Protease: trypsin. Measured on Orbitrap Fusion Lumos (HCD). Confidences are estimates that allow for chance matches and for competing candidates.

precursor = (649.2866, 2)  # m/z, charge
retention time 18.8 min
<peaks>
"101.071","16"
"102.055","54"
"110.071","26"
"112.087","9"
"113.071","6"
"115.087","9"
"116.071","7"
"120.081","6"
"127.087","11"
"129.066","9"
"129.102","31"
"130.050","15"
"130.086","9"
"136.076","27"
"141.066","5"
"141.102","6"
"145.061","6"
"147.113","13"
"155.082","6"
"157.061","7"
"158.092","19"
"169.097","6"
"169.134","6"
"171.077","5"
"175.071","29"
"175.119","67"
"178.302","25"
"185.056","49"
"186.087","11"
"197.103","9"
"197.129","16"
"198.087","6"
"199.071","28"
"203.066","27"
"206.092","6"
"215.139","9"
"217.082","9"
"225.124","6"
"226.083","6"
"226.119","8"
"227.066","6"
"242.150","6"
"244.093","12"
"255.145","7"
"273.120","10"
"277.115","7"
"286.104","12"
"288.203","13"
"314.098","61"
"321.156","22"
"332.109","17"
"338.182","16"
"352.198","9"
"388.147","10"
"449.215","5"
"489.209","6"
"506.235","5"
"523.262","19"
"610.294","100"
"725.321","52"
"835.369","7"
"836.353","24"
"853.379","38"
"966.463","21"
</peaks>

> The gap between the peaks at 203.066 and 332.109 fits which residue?
The two peaks differ by 129.043; this matches glutamate (E), residue mass 129.043.

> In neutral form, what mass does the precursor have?
Take the m/z, subtract 1.00728, multiply what remains by 2, and you get 1296.559 Da.

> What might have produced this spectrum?
#1 DSELQDSGQYR - 99%

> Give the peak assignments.
610.294 [y5], 175.119 [y1], 314.098 [b3-H2O], 102.055 [E immonium], 725.321 [y6], 185.056 [b2-H2O], 853.379 [y7], 175.071 [a2], 199.071 [internal SE-H2O], 136.076 [Y immonium], 203.066 [b2], 836.353 [y7-NH3], 321.156 [y2-NH3], 966.463 [y8], 523.262 [y4], 158.092 [y1-NH3], 332.109 [b3], 338.182 [y2], 101.071 [Q immonium], 244.093 [internal QD], 186.087 [internal GQ], 388.147 [internal QDSG], 273.120 [internal SGQ], 217.082 [internal SE], 112.087 [R-NH3 immonium], 835.369 [y7-H2O], 242.150 [internal LQ], 145.061 [internal SG], 449.215 [y3-NH3], 506.235 [y4-NH3]